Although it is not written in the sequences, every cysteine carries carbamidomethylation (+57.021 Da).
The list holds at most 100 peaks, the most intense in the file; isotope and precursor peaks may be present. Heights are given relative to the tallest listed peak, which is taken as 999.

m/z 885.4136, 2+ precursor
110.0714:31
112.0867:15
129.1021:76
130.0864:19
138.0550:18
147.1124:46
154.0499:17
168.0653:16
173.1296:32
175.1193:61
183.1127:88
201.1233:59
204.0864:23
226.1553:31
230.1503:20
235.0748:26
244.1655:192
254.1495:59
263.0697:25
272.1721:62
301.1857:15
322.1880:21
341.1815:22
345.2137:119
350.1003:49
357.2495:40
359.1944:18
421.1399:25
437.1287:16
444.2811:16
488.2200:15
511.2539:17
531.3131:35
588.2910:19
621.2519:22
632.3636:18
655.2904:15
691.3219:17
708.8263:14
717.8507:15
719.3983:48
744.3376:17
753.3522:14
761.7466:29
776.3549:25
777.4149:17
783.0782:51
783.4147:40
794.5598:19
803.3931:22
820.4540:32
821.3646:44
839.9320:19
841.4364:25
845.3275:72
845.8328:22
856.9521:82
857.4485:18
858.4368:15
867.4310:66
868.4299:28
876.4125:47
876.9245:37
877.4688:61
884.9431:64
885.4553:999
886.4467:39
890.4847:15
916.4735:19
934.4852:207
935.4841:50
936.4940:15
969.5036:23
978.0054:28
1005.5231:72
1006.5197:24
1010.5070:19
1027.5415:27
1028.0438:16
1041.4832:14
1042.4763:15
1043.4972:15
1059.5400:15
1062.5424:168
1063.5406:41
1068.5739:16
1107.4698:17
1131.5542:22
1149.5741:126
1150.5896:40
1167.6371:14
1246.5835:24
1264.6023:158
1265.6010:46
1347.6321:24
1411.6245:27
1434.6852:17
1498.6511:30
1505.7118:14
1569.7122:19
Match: VTASM[Oxidation]DSGAGGTSTSVTPK
Reliability: confident
Mods: oxidation on M5 | Elemental formula: C70H120N20O31S | Intensity explained: 48% | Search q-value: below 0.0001 | Measured neutral mass: 1768.813 Da
Peak assignments: 147.1124: y1 | 244.1655: y2 | 345.2137: y3 | 444.2811: y4 | 531.3131: y5 | 632.3636: y6 | 719.3983: y7 | 820.4540: y8 | 877.4688: y9 | 934.4852: y10 | 1005.5231: y11 | 1062.5424: y12 | 1149.5741: y13 | 1264.6023: y14 | 1411.6245: y15 | 1498.6511: y16 | 1569.7122: y17 | 201.1233: b2 | 359.1944: b4 | 621.2519: b6 | 129.1021: y1-H2O | 130.0864: y1-NH3 | 226.1553: y2-H2O | 916.4735: y10-H2O | 1131.5542: y13-H2O | 1246.5835: y14-H2O | 1347.6321: y15-CH4SO | 1505.7118: y17-CH4SO | 776.3549: y17-H2O++ | 183.1127: b2-H2O | 254.1495: b3-H2O | 341.1815: b4-H2O | 488.2200: b5-H2O | 173.1296: a2 | 876.4125: prec-H2O++ | 235.0748: internal SM[Oxidation] | 263.0697: internal M[Oxidation]D | 350.1003: internal SM[Oxidation]D | 421.1399: internal ASM[Oxidation]D | 935.4841: y10 isotope | 936.4940: y10 2nd isotope | 1006.5197: y11 isotope | 1063.5406: y12 isotope | 1265.6010: y14 isotope

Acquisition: Sample species: Homo sapiens. Experimental condition: material: integrin adhesion complexes from keratinocytes; time: 72 h culture; extract: DTBP-crosslinked integrin adhesion complex isolation, in-gel trypsin digestion. Digestion: trypsin. Mass spectrometer used: Q Exactive HF.